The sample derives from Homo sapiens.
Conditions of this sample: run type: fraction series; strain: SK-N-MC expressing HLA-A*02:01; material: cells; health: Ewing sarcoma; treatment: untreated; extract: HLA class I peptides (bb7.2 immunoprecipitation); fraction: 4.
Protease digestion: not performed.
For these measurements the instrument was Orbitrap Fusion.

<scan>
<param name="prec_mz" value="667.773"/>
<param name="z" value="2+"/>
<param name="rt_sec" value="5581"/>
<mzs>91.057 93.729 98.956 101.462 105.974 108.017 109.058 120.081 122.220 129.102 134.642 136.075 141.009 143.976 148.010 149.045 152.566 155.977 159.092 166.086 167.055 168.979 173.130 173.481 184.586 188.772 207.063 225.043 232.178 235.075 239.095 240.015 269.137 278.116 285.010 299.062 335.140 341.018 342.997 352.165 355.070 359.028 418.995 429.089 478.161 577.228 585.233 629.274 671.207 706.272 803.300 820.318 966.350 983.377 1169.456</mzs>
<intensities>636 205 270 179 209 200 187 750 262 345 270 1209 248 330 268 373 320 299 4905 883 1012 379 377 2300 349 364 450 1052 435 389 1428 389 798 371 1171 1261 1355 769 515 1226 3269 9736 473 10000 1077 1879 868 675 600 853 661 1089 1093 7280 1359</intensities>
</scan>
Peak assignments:
- 120.081: imm(F)
- 136.075: imm(Y)
- 159.092: imm(W)
- 166.086: y1
- 235.075: b2
- 335.140: a3
- 352.165: y2
- 478.161: b4
- 577.228: b5
- 629.274: y4
- 706.272: b6
- 820.318: b7
- 966.350: b8-NH3
- 983.377: b8
- 1169.456: b9
Peptide: SM(ox)QDVENYWF
P(correct): 99%
PTMs: oxidation on M2
Monoisotopic mass: 1333.5285 Da
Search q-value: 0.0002
Taxon: Homo sapiens
Precursor neutral mass: 1333.531 Da